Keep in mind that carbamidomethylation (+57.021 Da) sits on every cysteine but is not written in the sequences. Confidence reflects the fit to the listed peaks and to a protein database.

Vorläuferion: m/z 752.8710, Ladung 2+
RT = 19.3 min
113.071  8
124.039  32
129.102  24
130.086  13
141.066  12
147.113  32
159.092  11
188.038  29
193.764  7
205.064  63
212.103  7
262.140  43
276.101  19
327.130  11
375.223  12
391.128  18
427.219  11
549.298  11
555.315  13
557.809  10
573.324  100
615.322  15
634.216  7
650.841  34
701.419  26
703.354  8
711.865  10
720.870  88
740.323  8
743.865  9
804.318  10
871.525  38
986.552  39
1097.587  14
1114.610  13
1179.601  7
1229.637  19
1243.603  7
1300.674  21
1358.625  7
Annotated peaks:
* 129.102 = y1-18
* 130.086 = y1-17
* 141.066 = b2-64
* 147.113 = y1
* 205.064 = b2
* 212.103 = b3-64
* 262.140 = y2
* 276.101 = b3
* 327.130 = b4-64
* 375.223 = y3
* 391.128 = b4
* 427.219 = internal PTID
* 549.298 = y10-17^2+
* 555.315 = y5-18
* 557.809 = y10^2+
* 573.324 = y5
* 615.322 = y11^2+
* 634.216 = b6
* 650.841 = y12^2+
* 701.419 = y6
* 720.870 = precursor-64^2+
* 740.323 = b8-64
* 743.865 = precursor-18^2+
* 804.318 = b8
* 871.525 = y8
* 986.552 = y9
* 1097.587 = y10-17
* 1114.610 = y10
* 1179.601 = b12-64
* 1229.637 = y11
* 1243.603 = b12
* 1300.674 = y12
* 1358.625 = b13
Best hit: GM[+15.9949]ADQDGLKPTIDK (0.99)
Monoisotopic mass: 1503.7239 Da | Precursor error: +2.3 ppm | Explained intensity: 88% | Backbone bonds with an ion: 10 of 13 | Order taken from the database: G1-M2, G7-L8, P10-T11

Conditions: Sample origin: Homo sapiens. Conditions of this sample: material: blood plasma. Proteolysis: trypsin. The fragmentation method was HCD.